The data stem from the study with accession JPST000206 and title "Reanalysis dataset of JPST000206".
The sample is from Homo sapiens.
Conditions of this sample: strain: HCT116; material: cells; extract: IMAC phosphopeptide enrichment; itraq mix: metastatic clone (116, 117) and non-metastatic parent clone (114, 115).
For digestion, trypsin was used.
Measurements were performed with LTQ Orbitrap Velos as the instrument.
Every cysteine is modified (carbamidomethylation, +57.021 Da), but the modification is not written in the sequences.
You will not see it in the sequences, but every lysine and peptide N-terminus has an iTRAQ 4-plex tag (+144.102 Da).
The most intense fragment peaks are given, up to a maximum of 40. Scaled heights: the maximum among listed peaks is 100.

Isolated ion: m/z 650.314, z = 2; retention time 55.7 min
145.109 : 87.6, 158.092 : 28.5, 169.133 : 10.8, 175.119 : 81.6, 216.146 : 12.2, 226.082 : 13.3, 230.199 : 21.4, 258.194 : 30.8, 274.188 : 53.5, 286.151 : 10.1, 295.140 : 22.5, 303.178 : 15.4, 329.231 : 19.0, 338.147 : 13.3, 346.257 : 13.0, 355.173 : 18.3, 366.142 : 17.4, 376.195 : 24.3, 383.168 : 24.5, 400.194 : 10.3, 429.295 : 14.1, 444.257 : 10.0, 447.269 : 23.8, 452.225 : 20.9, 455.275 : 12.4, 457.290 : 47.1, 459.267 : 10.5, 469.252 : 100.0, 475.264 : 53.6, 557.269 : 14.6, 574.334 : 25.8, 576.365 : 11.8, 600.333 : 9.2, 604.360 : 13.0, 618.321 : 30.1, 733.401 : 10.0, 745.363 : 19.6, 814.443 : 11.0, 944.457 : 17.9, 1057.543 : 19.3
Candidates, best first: {"LAQFEPS(ph)QR": 0.99}
Intensity explained: 53%; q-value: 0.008
Peak identities:
* 145.109 = intact tag
* 158.092 = y1-NH3
* 175.119 = y1
* 230.199 = a1
* 258.194 = b1
* 286.151 = y2-NH3
* 303.178 = y2
* 329.231 = b2
* 429.295 = a3
* 457.290 = b3
* 469.252 = y4-H3PO4
* 576.365 = a4
* 604.360 = b4
* 733.401 = b5
* 745.363 = y6-H3PO4
* 944.457 = y8-H3PO4